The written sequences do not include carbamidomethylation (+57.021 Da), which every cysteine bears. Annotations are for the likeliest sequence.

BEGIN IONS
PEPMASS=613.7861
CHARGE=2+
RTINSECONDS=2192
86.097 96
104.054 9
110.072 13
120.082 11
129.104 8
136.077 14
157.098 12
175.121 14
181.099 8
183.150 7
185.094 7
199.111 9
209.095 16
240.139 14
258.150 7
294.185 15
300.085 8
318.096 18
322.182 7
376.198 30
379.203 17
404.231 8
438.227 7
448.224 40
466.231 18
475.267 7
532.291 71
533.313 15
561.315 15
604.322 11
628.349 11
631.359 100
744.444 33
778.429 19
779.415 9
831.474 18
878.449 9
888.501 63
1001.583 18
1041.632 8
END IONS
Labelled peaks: 175.121 y1 +R, 631.359 y6, 778.429 y7 +F, 318.096 b3 +DSD, 300.085 b3-H2O, 86.097 immonium L/I, 104.054 immonium M, 120.082 immonium F
Hits:
1. DSDMFSQAGLR (prob. 65%)

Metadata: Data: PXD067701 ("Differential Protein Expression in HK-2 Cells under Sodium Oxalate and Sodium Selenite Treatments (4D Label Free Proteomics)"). The sample was sourced from Homo sapiens. Conditions of this sample: strain: HK-2; material: cells. The proteins underwent trypsin digestion. Acquisition: HCD on Q Exactive.